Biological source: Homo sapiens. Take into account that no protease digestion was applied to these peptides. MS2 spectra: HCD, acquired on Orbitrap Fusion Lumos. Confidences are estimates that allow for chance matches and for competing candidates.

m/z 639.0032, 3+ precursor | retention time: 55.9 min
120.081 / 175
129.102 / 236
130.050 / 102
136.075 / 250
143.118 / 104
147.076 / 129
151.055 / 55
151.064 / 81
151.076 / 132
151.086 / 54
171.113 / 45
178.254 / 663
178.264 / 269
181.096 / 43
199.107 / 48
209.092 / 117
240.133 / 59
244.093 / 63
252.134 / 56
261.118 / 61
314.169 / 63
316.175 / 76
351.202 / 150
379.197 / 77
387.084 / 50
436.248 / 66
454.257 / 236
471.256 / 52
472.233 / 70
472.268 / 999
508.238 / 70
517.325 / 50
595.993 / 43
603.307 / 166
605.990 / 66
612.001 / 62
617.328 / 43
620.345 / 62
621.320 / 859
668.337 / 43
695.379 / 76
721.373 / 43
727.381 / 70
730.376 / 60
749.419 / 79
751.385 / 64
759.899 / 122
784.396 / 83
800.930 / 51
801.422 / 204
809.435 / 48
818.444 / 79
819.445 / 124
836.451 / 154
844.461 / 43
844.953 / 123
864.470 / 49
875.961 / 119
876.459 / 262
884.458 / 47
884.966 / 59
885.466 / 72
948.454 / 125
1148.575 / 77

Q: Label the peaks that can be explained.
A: 147.076 is y1, 261.118 is y2, 730.376 is y6, 801.422 is y7, 948.454 is y8, 1148.575 is y10, 695.379 is y12^2, 759.899 is y13^2, 809.435 is y14^2, 844.953 is y15^2, 595.993 is y16^3, 884.966 is b16^2, 130.050 is y1-NH3, 244.093 is y2-NH3, 784.396 is y7-NH3, 884.458 is y8-CH4SO, 751.385 is y13-NH3^2, 800.930 is y14-NH3^2, 209.092 is b2-H2O, 379.197 is b4-H2O, 508.238 is b5-H2O, 749.419 is b7-H2O, 836.451 is b8-H2O, 875.961 is b16-H2O^2, 876.459 is b16-NH3^2, 199.107 is a2, 885.466 is b16^2 isotope

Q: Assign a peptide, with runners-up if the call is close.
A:
1. EPAVEKISIM(+15.99)AERLANQ - 0.99